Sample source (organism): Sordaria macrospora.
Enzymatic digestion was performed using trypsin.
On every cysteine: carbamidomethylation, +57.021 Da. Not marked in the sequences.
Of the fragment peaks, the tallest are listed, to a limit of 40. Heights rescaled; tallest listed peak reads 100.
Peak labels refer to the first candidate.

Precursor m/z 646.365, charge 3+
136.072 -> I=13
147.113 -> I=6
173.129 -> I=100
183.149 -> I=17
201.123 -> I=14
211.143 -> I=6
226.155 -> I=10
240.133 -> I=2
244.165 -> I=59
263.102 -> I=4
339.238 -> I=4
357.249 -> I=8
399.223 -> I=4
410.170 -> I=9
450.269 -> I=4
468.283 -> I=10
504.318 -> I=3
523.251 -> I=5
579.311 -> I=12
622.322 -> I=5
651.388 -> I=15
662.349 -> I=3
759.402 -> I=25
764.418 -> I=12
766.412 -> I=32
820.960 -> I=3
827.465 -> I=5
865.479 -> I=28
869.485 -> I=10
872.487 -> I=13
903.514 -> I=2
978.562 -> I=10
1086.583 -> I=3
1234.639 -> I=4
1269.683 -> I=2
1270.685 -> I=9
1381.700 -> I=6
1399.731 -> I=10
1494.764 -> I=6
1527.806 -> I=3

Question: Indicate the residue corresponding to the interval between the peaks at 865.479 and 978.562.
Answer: The match is leucine or isoleucine (L/I): gap 113.083, residue mass 113.084.

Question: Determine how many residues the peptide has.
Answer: The peptide is 16 residues long.

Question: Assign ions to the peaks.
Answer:
147.113	y1 +K
244.165	y2 +P
357.249	y3 +L
504.318	y4 +F
651.388	y5 +F
766.412	y6 +D
865.479	y7 +V
978.562	y8 +I
1269.683	y10 +YQ
201.123	b2 +SL
226.155	y2-H2O
339.238	y3-H2O
1381.700	y11-NH3
173.129	a2
183.149	internal LP-CO
211.143	internal LP
263.102	internal DF
410.170	internal DFF
468.283	internal PIKE
523.251	internal DFFL
759.402	internal PIKEYQ

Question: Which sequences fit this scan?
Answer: SLPIKEYQIVDFFLPK (prob. 0.99)